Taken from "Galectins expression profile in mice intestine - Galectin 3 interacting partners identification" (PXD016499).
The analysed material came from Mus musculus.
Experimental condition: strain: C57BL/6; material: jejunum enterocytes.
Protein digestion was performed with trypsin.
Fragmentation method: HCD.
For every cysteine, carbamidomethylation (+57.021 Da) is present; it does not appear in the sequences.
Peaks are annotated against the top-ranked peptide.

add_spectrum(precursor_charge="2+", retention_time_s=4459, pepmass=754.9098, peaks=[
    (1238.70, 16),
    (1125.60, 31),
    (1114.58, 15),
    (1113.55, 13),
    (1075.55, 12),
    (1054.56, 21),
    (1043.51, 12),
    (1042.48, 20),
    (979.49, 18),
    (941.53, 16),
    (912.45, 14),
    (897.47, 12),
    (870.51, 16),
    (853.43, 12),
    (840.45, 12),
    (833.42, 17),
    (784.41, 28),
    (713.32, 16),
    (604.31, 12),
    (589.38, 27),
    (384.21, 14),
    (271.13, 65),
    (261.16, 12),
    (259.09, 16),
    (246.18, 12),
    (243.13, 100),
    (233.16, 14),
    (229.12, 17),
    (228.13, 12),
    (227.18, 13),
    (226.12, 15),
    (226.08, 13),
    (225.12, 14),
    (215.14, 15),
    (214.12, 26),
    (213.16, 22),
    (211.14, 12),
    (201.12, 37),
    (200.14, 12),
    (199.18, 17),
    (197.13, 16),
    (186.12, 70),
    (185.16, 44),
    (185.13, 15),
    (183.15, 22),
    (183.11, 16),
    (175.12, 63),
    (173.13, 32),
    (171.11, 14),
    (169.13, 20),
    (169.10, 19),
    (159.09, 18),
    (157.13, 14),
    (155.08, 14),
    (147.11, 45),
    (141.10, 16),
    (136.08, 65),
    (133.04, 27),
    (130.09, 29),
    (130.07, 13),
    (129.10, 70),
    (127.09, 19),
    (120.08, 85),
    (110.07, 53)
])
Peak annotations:
y1 147.11
y2 246.18
y5 589.38
y9 1054.56
y10 1125.60
y11 1238.70
b2 271.13
b3 384.21
y1-H2O 129.10
y1-NH3 130.09
a2 243.13
H immonium 110.07
F immonium 120.08
Sequence: [Acetyl]-DILADVNHPFVVK - favoured
Measured neutral mass: 1507.805 Da